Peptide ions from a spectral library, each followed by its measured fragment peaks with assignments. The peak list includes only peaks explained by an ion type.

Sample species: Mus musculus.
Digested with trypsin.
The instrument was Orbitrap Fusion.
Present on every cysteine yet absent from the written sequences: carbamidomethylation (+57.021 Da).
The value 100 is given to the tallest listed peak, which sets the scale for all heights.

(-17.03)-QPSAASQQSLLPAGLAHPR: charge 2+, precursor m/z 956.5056
175.122   9 [y1]
230.115   10 [int. SAA]
272.172   22 [y2]
349.151   12 [b4-H2O]
367.161   38 [b4]
409.233   12 [y3]
438.199   27 [b5]
781.338   11 [b8]
818.465   100 [y8]
868.384   17 [b9]
931.544   35 [y9]
1044.634   20 [y10]
1131.664   29 [y11]
1259.715   17 [y12]
How sure: 0.99

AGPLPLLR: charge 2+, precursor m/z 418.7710
155.081   9 [int. GP]
175.119   20 [y1]
183.149   36 [int. PL-CO]
211.143   8 [int. PL]
226.119   9 [b3]
288.201   8 [y2]
498.338   100 [y4]
611.417   9 [y5]
708.466   9 [y6]
How sure: 0.95

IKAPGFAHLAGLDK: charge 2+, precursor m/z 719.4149
129.102   100 [y1-H2O]
130.086   16 [y1-NH3]
147.113   18 [y1]
242.187   41 [b2]
262.139   12 [y2]
295.212   15 [b3-H2O]
313.224   32 [b3]
432.247   13 [y4]
503.279   12 [y5]
563.309   53 [y11^2]
598.827   13 [y12^2]
616.367   19 [y6]
662.872   12 [y13^2]
753.421   12 [y7]
824.462   16 [y8]
1028.555   15 [y10]
1029.551   17 [y10 M+1]
1125.603   88 [y11]
1196.632   26 [y12]
How sure: 0.99

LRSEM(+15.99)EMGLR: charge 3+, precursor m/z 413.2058
158.092   20 [y1-NH3]
175.119   62 [y1]
253.166   21 [b2-NH3]
270.190   14 [b2]
288.204   11 [y2]
345.225   100 [y3]
458.272   40 [a4]
476.263   37 [y4]
486.267   80 [b4]
587.307   13 [y5-H2O]
605.304   13 [y5]
698.350   20 [b6-CH4SO]
762.348   12 [b6]
How sure: 0.99

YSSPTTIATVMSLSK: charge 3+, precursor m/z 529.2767
129.102   35 [y1-H2O]
136.076   89 [Imm-Y]
147.113   15 [y1]
173.128   36 [int. TV-CO]
185.092   11 [int. SP]
185.127   12 [int. IA]
199.107   16 [int. PT]
201.124   36 [int. TV]
215.139   15 [int. TI]
223.108   17 [a2]
233.092   25 [b2-H2O]
234.145   41 [y2]
347.230   14 [y3]
434.258   46 [y4]
565.304   100 [y5]
619.274   29 [b6-H2O]
637.279   16 [b6]
664.370   50 [y6]
765.423   59 [y7]
818.442   35 [y8-H2O]
836.461   59 [y8]
931.519   14 [y9-H2O]
How sure: 0.99